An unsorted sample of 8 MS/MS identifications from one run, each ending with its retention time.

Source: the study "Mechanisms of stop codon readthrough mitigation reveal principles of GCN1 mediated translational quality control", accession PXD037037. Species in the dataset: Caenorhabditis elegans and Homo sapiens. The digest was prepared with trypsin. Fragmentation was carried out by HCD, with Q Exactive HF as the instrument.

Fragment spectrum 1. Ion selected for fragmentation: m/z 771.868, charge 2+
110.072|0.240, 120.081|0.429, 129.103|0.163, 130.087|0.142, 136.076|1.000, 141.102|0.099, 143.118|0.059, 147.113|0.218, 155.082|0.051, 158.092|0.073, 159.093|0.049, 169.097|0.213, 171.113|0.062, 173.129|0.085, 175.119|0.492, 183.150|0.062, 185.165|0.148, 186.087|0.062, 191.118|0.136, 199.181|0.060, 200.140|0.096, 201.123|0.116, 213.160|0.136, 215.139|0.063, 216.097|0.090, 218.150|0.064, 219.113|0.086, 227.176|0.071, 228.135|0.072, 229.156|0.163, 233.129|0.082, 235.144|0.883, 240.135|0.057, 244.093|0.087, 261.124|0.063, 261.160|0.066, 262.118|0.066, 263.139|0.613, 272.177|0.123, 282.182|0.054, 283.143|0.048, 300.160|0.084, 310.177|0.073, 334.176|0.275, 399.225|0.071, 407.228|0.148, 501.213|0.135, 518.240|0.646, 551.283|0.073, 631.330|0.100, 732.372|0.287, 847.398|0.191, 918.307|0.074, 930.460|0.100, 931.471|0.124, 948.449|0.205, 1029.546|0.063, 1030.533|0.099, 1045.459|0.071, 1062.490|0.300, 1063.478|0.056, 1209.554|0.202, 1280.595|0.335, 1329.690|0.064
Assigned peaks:
mz,ion
120.081,imm F
136.076,imm Y
143.118,int. VA-CO
158.092,y1-NH3
171.113,int. VA
175.119,y1
191.118,int. AF-CO
215.139,int. TI
216.097,int. NT
219.113,int. AF
235.144,a2
262.118,int. FN
263.139,b2
334.176,b3
501.213,y4-NH3
518.240,y4
631.330,y5
732.372,y6
847.398,y7
948.449,y8
1045.459,y9-NH3
1062.490,y9
1209.554,y10
1280.595,y11
Proposed peptide: YVAFNTDTIPMDR
Est. probability: 0.99
RT (min): 112.5

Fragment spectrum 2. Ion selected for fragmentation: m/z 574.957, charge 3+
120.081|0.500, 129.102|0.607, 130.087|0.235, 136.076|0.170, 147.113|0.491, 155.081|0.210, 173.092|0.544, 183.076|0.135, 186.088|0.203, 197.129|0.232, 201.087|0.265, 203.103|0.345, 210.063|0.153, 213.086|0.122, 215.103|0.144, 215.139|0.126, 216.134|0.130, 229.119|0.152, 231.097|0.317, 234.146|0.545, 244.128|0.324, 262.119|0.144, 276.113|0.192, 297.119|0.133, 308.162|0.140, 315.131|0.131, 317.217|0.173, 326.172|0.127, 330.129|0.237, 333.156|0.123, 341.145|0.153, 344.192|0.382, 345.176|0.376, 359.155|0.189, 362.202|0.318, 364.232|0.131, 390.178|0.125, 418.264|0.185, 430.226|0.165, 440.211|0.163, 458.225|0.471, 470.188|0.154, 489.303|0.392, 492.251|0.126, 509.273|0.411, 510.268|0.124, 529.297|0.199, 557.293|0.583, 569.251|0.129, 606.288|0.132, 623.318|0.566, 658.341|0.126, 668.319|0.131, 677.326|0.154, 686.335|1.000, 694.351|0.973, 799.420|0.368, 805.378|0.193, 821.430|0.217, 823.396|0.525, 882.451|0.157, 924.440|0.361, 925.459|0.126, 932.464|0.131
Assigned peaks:
mz,ion
120.081,imm F
129.102,y1-H2O
130.087,y1-NH3
147.113,y1
173.092,y3-NH3^2+
183.076,int. EA-H2O
186.088,int. AN
197.129,int. LT-H2O
201.087,int. EA
203.103,int. TE-CO
213.086,int. TE-H2O
215.103,int. DV
215.139,int. LT
216.134,a2
229.119,int. VE
231.097,int. TE
234.146,y2
244.128,b2
262.119,int. NF
297.119,int. EAN-H2O
315.131,int. EAN
330.129,int. DDV
333.156,int. ANF
341.145,b3-H2O
344.192,y3-H2O
345.176,y3-NH3
359.155,b3
362.202,y3
390.178,int. NFQ
440.211,b4-H2O
458.225,b4
492.251,y4-NH3
509.273,y4
510.268,y9-H2O^2+
529.297,a5
557.293,b5
606.288,y5-NH3
623.318,y5
658.341,a6
668.319,b6-H2O
677.326,y6-NH3
686.335,b6
694.351,y6
799.420,b7
805.378,y7-H2O
823.396,y7
882.451,b8-H2O
924.440,y8
Proposed peptide: KDDVVELTEANFQSK
Est. probability: 0.99
RT (min): 90.3

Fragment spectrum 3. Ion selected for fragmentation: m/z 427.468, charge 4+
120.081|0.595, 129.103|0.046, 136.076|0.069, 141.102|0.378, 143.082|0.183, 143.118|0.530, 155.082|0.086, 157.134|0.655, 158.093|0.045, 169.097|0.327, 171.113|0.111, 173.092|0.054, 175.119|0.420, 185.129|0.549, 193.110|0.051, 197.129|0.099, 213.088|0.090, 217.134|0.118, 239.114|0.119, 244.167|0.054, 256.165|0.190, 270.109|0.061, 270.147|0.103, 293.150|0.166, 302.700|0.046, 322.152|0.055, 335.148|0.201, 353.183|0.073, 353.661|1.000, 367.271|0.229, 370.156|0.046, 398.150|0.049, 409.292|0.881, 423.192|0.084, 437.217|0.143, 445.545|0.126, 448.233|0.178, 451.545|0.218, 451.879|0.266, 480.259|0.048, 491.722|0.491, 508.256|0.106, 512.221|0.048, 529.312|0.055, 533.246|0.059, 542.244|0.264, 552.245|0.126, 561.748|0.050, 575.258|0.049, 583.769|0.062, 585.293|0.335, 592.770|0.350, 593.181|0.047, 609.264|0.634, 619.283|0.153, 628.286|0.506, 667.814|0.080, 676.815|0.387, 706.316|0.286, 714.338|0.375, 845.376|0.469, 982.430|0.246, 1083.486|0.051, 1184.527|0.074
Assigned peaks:
mz,ion
141.102,int. PA-CO
143.082,int. AA
143.118,int. AV-CO
155.082,int. AT-H2O
157.134,a2
158.093,y1-NH3
169.097,int. PA
171.113,int. AV
173.092,int. AT
175.119,y1
185.129,b2
197.129,int. VP
239.114,int. TH
256.165,b3
270.147,int. PAT
293.150,y4^2+
335.148,y2
370.156,int. THM
398.150,int. HME
423.192,y6^2+
448.233,y3
451.545,y11^3+
451.879,y11^3+ isotope
491.722,y7^2+
508.256,int. PATTH
533.246,y8-H2O^2+
542.244,y8^2+
583.769,y9-H2O^2+
585.293,y4
592.770,y9^2+
619.283,y10-H2O^2+
628.286,y10^2+
667.814,y11-H2O^2+
676.815,y11^2+
714.338,y5
845.376,y6
982.430,y7
1083.486,y8
1184.527,y9
Proposed peptide: LAAVPATTHMEHLC(+57.02)R
Est. probability: 0.99
RT (min): 63.7

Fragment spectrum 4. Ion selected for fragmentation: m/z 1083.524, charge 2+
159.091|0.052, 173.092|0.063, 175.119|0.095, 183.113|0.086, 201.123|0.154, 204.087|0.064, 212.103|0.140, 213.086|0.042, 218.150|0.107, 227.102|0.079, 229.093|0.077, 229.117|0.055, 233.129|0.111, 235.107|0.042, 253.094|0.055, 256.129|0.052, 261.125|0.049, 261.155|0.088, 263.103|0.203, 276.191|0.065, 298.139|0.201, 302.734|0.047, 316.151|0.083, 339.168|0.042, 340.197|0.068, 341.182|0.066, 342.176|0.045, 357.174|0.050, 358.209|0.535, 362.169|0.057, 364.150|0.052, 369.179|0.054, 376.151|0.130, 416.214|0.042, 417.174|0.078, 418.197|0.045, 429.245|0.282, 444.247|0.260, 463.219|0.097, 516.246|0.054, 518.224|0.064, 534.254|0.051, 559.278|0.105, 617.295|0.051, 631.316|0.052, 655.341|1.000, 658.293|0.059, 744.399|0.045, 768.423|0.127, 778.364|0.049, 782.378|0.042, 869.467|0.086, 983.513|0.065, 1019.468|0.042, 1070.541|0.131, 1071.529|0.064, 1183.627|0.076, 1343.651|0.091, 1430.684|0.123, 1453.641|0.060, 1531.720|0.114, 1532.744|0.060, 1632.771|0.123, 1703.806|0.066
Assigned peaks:
mz,ion
173.092,int. TA
183.113,int. VT-H2O
201.123,int. VT
212.103,int. PN
227.102,int. PE
235.107,a2
261.155,y2
263.103,b2
298.139,int. PEA
316.151,int. DVT
340.197,y3-H2O
341.182,y3-NH3
358.209,y3
362.169,b3
416.214,int. ISNT
429.245,y4
463.219,b4
516.246,b5-H2O
534.254,b5
617.295,b6-H2O
655.341,y6
768.423,y7
869.467,y8
983.513,y9
1070.541,y10
1183.627,y11
1343.651,y12
1430.684,y13
1531.720,y14
1632.771,y15
1703.806,y16
Proposed peptide: FDVTATTSC(+57.02)ISNTLPEAPNK
Est. probability: 0.99
RT (min): 121.7

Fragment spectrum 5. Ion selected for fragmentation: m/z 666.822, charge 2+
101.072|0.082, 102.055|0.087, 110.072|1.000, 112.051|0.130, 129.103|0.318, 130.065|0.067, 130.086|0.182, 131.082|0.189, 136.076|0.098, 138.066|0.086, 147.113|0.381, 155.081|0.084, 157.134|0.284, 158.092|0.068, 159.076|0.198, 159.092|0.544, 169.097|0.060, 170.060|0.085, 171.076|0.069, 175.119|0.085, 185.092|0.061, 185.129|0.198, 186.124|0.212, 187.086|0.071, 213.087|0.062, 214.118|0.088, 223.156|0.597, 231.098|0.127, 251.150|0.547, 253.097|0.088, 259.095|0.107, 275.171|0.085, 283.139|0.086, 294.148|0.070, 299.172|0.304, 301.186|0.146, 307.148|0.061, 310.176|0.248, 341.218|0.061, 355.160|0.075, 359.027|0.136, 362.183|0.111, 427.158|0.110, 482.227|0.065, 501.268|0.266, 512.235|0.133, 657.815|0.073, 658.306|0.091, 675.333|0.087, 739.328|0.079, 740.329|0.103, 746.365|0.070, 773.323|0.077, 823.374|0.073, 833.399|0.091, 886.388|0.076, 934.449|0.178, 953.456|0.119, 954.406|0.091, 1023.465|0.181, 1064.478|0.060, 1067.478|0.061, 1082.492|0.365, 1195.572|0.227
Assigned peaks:
mz,ion
102.055,imm E
110.072,imm H
129.103,y1-H2O
130.086,y1-NH3
136.076,imm Y
147.113,y1
159.092,imm W
223.156,a2
251.150,b2
310.176,y2
362.183,b3-H2O
512.235,b8^2+
657.815,precursor-H2O^2+
658.306,precursor-NH3^2+
953.456,y7
1023.465,b8
1064.478,y8-H2O
1082.492,y8
1195.572,y9
Proposed peptide: HLEGERWDYK
Est. probability: 0.99
RT (min): 38.8

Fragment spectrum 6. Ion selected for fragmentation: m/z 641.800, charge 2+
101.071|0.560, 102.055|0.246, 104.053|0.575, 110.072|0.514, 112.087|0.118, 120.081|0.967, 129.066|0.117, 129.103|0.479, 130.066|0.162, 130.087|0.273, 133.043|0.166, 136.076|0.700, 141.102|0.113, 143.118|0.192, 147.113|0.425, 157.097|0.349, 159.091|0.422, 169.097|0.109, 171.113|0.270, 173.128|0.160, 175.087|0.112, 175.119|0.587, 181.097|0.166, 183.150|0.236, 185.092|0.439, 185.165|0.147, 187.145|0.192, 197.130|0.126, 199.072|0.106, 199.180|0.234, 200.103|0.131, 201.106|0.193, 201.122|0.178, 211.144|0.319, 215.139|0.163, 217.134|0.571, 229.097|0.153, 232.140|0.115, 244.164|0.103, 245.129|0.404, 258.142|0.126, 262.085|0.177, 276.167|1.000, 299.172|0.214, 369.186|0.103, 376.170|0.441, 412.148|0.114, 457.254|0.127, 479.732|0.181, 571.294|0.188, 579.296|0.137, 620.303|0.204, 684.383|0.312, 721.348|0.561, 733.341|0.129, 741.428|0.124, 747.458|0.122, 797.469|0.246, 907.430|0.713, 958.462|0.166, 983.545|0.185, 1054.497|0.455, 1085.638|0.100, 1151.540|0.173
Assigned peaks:
mz,ion
101.071,imm Q
104.053,imm M
112.087,imm R-NH3
120.081,imm F
159.091,imm W
175.119,y1
201.106,a2
276.167,y2
376.170,b3
620.303,y5
721.348,y6
907.430,y7
1054.497,y8
1151.540,y9
Proposed peptide: MPFWTTQDTR
Est. probability: 0.99
RT (min): 99.1

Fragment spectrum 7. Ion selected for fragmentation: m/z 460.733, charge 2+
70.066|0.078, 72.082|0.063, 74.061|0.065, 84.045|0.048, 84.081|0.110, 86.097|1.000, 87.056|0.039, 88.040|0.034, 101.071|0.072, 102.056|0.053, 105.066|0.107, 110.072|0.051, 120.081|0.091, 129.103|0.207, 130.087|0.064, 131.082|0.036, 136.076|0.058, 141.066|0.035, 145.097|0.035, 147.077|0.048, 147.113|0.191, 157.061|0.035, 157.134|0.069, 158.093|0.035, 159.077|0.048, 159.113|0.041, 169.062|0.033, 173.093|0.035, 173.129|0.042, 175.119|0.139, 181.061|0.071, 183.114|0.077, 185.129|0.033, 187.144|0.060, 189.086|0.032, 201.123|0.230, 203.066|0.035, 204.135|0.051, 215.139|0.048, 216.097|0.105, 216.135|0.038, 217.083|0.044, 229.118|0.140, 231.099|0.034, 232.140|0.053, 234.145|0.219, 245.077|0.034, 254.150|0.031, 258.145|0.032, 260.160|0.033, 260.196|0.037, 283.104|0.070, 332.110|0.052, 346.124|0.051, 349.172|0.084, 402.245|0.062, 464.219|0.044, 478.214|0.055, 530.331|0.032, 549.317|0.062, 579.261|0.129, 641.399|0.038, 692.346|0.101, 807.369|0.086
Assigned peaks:
mz,ion
74.061,imm T
84.045,imm E-H2O
84.081,imm K-NH3
86.097,imm L/I
88.040,imm D
102.056,imm E
129.103,y1-H2O
130.087,y1-NH3
147.113,y1
187.144,int. IT-CO
201.123,a2
203.066,int. DS
215.139,int. IT
216.135,y2-H2O
217.083,int. ED-CO
229.118,b2
231.099,y4-NH3^2+
234.145,y2
245.077,int. ED
332.110,int. EDS
346.124,int. TED
349.172,y3
478.214,y4
579.261,y5
692.346,y6
807.369,y7
Proposed peptide: LDITEDSK
Est. probability: 0.99
RT (min): 38.0

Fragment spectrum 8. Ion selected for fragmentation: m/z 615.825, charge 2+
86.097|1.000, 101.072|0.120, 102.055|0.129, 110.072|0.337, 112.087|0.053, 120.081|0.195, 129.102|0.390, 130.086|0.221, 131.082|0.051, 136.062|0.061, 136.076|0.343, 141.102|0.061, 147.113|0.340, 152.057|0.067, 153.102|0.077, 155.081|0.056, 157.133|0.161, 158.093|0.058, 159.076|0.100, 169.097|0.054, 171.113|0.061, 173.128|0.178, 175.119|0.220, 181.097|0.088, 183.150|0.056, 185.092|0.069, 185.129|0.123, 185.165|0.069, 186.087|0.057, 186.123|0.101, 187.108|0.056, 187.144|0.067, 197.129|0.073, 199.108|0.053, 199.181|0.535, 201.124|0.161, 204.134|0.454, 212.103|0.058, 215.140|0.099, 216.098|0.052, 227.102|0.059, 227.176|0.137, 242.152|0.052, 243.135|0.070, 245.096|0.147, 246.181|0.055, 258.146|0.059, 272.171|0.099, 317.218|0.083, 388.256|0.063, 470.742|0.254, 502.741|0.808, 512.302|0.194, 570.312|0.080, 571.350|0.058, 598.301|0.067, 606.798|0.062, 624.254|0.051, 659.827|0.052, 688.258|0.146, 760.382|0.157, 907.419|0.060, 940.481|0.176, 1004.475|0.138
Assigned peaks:
mz,ion
86.097,imm L/I
102.055,imm E
129.102,y1-H2O
130.086,y1-NH3
147.113,y1
157.133,int. AI-CO
171.113,int. IG
185.129,int. AI
186.123,y2-H2O
187.108,y2-NH3
199.181,a2
204.134,y2
227.176,b2
242.152,int. AIG
245.096,int. PM(+15.99)
317.218,y3
388.256,y4
470.742,y9-CH4SO^2+
502.741,y9^2+
688.258,int. PM(+15.99)NEEA
760.382,y7
907.419,y8
1004.475,y9
Proposed peptide: LLPM(+15.99)NEEAIGK
Est. probability: 0.99
RT (min): 64.1